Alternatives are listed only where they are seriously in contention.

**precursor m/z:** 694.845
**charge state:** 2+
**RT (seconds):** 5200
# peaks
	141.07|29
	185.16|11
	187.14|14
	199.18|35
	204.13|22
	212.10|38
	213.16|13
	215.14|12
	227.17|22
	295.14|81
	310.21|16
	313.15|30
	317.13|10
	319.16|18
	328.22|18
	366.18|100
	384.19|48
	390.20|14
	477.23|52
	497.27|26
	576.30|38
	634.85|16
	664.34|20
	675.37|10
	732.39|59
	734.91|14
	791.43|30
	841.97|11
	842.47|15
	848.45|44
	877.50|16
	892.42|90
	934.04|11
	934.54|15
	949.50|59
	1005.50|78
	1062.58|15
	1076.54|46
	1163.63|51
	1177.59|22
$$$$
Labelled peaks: {"b1": 141.07, "y2": 204.13, "b2": 212.10, "b3-H2O": 295.14, "b3": 313.15, "internal C(cam)GV": 317.13, "y3": 319.16, "b4-H2O": 366.18, "b4": 384.19, "y4": 390.20, "y5": 477.23, "b5": 497.27, "y6": 576.30, "y7": 675.37, "y8": 732.39, "y9": 892.42, "y10": 1005.50, "y11": 1076.54, "y12": 1177.59}
Leading candidate: (carb)-PATALC(cam)GVVSADGK [0.99]
Calculated mass: 1387.6766 Da
Share of listed intensity explained: 64%
Bonds covered: 12 of 13
Order not shown by the fragments: G13-K14

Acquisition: Material from Homo sapiens was analysed. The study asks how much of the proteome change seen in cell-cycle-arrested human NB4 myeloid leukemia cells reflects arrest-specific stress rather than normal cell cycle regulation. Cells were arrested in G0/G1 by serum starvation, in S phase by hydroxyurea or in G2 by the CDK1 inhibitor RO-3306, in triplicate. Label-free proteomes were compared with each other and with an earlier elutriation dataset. The protein sample was treated with trypsin for digestion. Method used for fragmentation: HCD.